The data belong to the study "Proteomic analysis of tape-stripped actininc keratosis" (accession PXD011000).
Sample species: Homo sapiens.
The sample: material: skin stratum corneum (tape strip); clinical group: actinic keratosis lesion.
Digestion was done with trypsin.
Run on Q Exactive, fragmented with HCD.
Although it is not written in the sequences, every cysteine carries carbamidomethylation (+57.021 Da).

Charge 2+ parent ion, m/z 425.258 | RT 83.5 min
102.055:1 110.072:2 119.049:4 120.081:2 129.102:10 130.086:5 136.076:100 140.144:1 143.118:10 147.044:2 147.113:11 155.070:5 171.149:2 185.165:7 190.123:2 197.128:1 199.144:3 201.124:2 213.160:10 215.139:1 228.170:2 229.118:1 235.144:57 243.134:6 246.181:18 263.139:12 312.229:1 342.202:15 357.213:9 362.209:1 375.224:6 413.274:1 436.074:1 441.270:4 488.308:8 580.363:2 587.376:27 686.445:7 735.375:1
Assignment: YVVIEVK
Match probability: 99%
Elemental formula: C41H68N8O11
Monoisotopic mass: 848.5008 Da
Intensity explained: 90%
Protein: Gamma-glutamylcyclotransferase (GGCT, O75223)
Protein positions: 105-111
Species: Homo sapiens
Observed mass: 848.501 Da
Termini: one end was not made by the enzyme
Order not shown by the fragments: none
Peak assignments: imm Y = 136.076 | a2 = 235.144 | y5 = 587.376 | y2 = 246.181 | internal VIE = 342.202 | b2 = 263.139 | y1 = 147.113 | y1-H2O = 129.102 | internal VI = 213.160 | y3-H2O = 357.213 | y4 = 488.308 | internal VI-CO = 185.165 | y6 = 686.445 | y3 = 375.224 | internal IE = 243.134 | y1-NH3 = 130.086 | internal VVIE = 441.270 | internal VV = 199.144 | internal VV-CO = 171.149 | y2-H2O = 228.170 | internal EV-CO = 201.124 | internal EV = 229.118 | imm E = 102.055 | internal VVI = 312.229 | internal IE-CO = 215.139 | b3 = 362.209